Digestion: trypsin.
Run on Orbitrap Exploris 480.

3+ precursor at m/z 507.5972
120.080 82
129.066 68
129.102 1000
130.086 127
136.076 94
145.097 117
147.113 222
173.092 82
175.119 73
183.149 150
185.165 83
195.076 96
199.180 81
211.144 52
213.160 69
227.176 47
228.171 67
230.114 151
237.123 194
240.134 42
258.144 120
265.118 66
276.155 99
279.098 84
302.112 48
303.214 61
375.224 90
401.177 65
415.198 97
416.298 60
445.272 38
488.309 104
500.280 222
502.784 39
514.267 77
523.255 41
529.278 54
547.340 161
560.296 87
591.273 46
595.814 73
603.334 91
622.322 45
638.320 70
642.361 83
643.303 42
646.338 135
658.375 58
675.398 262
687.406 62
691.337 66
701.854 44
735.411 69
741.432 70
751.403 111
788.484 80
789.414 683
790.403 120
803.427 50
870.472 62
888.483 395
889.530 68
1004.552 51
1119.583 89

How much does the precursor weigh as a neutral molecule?
1519.770 Da; that is (m/z − 1.00728) times 3.

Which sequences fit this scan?
TQTADDTLQMIRK
Confidence in the match: very strong
Lower-ranked matches: none in contention

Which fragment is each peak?
* 129.102 = y_1-H2O+
* 130.086 = y_1-NH3+
* 147.113 = y_1+
* 230.114 = b_2+
* 303.214 = y_2+
* 416.298 = y_3+
* 445.272 = y_7++
* 502.784 = y_8++
* 547.340 = y_4+
* 560.296 = y_9++
* 595.814 = y_10++
* 646.338 = y_11++
* 658.375 = y_5-NH3+
* 675.398 = y_5+
* 701.854 = y_12-NH3++
* 788.484 = y_6+
* 889.530 = y_7+
* 1004.552 = y_8+
* 1119.583 = y_9+

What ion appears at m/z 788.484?
m/z 788.484 represents y_6+, namely the last 6 residues (LQMIRK), charge 1+.

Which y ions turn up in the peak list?
y1, y2, y3, y4, y5, y6, y7, y8, y9, y10 and y11.